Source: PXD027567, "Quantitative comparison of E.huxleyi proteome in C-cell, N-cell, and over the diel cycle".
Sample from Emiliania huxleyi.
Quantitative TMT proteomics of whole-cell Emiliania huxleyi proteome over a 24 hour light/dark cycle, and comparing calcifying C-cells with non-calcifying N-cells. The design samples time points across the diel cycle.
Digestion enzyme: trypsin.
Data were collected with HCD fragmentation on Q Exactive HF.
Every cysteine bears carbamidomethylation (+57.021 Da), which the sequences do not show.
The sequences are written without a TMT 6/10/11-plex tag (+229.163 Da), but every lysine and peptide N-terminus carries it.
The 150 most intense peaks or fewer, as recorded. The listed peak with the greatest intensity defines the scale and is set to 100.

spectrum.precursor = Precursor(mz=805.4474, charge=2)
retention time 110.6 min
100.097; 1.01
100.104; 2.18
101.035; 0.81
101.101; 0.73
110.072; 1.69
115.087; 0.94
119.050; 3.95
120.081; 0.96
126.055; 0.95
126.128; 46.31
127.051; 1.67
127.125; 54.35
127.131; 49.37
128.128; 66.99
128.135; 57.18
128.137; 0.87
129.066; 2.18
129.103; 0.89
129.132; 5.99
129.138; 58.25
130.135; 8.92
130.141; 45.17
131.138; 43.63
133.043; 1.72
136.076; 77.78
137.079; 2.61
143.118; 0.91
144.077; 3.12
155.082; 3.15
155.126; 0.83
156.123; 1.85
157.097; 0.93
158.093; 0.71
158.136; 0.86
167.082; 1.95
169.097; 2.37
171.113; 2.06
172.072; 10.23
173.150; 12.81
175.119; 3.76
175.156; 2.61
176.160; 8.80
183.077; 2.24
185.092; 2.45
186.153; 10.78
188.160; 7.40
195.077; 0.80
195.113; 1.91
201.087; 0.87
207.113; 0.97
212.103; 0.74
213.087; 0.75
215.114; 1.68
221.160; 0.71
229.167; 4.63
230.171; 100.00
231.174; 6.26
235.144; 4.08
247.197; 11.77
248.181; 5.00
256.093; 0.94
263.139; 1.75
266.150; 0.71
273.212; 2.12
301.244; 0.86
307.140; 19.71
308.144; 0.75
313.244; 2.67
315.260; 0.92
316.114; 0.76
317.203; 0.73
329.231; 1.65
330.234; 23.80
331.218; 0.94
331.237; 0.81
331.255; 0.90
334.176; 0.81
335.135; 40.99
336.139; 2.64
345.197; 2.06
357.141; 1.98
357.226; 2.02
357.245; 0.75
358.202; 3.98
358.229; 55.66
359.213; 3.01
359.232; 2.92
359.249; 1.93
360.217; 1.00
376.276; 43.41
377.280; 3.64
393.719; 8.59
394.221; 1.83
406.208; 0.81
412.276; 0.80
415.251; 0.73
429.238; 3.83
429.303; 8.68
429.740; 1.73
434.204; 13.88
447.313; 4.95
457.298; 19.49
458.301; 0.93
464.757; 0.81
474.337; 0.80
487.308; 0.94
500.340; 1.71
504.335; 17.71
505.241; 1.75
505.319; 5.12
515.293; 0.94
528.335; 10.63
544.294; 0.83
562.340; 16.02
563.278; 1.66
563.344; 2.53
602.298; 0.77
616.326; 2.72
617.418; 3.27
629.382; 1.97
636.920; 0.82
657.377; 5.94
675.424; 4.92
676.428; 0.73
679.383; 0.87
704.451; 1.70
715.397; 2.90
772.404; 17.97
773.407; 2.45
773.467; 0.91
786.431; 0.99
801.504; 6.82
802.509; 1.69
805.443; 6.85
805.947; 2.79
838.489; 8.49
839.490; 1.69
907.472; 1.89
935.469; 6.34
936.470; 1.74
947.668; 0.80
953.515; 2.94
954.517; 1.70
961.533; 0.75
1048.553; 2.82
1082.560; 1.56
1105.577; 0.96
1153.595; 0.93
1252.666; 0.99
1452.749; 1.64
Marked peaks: y_1 = 376.276, y_2 = 505.319, y_3 = 562.340, y_4 = 675.424, y_5 = 838.489, y_6 = 953.515, y_7 = 1082.560, y_8 = 1153.595, y_9 = 1252.666, b_1 = 358.229, b_2 = 457.298, b_3 = 528.335, b_4 = 657.377, b_5 = 772.404, b_6 = 935.469, b_7 = 1048.553, b_8 = 1105.577, y_1-NH3 = 359.249, y_2-H2O = 487.308, a_1 = 330.234, a_2 = 429.303, a_3 = 500.340, a_4 = 629.382, a_6 = 907.472, precursor++ = 805.443, int(VA-CO) = 143.118, int(VA) = 171.113, int(AE-H2O) = 183.077, int(AE) = 201.087, int(AED) = 316.114, int(YLG) = 334.176, Y immonium = 136.076, tag ion = 230.171, tag reporter = 126.128, tag reporter = 127.125, tag reporter = 127.131, tag reporter = 128.128, tag reporter = 128.135, tag reporter = 128.137, tag reporter = 129.132, tag reporter = 129.138, tag reporter = 130.135, tag reporter = 130.141, tag reporter = 131.138, Y immonium isotope = 137.079, tag ion isotope = 231.174, a_1 isotope = 331.237, b_1 isotope = 359.232, y_1 isotope = 377.280, b_2 isotope = 458.301, y_3 isotope = 563.344, y_4 isotope = 676.428, b_5 isotope = 773.407, precursor++ isotope = 805.947, y_5 isotope = 839.490, b_6 isotope = 936.470, y_6 isotope = 954.517
Candidate sequences: {"QVAEDYLGEK": "almost certain, 99%"}
Modified residues: only the fixed ones; Theoretical neutral mass: 1608.8765 Da; Error: +2.3 ppm; Intensity explained: 75%; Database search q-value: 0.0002; Source protein: Heat shock protein 70 (EMIHUDRAFT_470246, R1E3S2); Order not shown by the fragments: none